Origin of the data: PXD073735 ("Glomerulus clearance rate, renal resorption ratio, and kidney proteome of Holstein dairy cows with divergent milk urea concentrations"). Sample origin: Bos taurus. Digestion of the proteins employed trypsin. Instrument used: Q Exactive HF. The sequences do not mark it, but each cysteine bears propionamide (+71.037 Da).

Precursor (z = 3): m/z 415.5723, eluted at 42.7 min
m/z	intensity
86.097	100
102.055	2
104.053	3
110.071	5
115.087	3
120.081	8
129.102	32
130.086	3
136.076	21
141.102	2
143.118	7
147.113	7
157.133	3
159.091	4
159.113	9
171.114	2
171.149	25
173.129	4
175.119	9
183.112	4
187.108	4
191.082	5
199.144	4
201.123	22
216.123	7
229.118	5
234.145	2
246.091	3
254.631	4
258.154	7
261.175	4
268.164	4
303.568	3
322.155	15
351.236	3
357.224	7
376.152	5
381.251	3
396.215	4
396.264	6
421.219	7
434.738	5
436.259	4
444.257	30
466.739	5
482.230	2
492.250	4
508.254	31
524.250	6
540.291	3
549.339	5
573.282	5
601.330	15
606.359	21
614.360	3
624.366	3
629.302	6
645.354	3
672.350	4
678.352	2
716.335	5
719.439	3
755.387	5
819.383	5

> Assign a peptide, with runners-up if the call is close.
EVKPLGLSVM(+15.99)R
How sure: 99%

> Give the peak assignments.
* 86.097 = immonium L/I
* 102.055 = a1
* 104.053 = immonium M
* 143.118 = internal LG-CO
* 159.113 = internal SV-CO
* 171.114 = internal LG
* 175.119 = y1
* 187.108 = internal SV
* 201.123 = a2
* 229.118 = b2
* 254.631 = y4++
* 258.154 = y2-CH4SO
* 268.164 = internal PLG
* 322.155 = y2
* 357.224 = y3-CH4SO
* 381.251 = internal PLGL
* 396.264 = internal KPLG
* 421.219 = y3
* 436.259 = b4-H2O
* 444.257 = y4-CH4SO
* 508.254 = y4
* 549.339 = b5-H2O
* 606.359 = b6-H2O
* 614.360 = y6-CH4SO
* 624.366 = b6
* 678.352 = y6
* 719.439 = b7-H2O